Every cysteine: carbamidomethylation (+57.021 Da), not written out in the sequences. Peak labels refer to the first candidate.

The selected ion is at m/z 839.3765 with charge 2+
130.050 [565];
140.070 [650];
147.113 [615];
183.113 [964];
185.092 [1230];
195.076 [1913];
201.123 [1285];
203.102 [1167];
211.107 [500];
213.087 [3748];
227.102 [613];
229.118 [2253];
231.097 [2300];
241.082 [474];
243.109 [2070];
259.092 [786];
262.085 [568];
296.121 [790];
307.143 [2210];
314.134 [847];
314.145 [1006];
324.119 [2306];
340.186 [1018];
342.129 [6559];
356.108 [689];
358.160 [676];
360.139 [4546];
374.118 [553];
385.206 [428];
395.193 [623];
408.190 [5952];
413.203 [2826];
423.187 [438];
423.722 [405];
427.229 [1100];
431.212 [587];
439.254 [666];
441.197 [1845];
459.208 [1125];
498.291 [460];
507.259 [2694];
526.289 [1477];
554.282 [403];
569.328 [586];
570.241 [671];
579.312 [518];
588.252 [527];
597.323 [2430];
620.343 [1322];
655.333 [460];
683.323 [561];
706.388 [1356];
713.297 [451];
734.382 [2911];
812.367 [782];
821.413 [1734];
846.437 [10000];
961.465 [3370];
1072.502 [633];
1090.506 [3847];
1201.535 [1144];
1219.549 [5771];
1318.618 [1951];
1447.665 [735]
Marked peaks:
y1 147.113
int. VT-H2O 183.113
int. VT 201.123
a2 203.102
int. EV-H2O 211.107
b2-H2O 213.087
int. PE 227.102
int. EV 229.118
b2 231.097
int. EE-H2O 241.082
int. EE 259.092
int. TC 262.085
y2 307.143
int. PEL 340.186
b3-H2O 342.129
int. EED-H2O 356.108
int. EVE 358.160
b3 360.139
int. EED 374.118
y3 408.190
y7++ 423.722
a4 431.212
int. PELV 439.254
b4-H2O 441.197
b4 459.208
y4 507.259
b5-H2O 570.241
b5 588.252
y5 620.343
y7 846.437
y8 961.465
y9-H2O 1072.502
y9 1090.506
y10-H2O 1201.535
y10 1219.549
y11 1318.618
y12 1447.665
Call: ETEVEEDPELVTCK - high, 99%
Modifications: only the fixed ones
Elemental formula: C69H112N16O30S
Mass error: -4.0 ppm
Intensity explained: 71%
Bonds covered: 11 of 13
Precursor neutral mass: 1676.738 Da

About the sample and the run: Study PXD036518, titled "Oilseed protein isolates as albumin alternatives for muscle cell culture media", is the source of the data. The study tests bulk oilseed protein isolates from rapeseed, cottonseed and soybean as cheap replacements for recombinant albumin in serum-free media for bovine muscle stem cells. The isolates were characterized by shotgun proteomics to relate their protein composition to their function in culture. Sample conditions: organism: Glycine max; material: soybean protein isolate; extract: alkaline extraction, acid precipitation, soluble at pH 7.2, ultrafiltration 3 kDa. Digestion was done with trypsin. The fragmentation method was HCD, and the measurements were made on Orbitrap Exploris 480.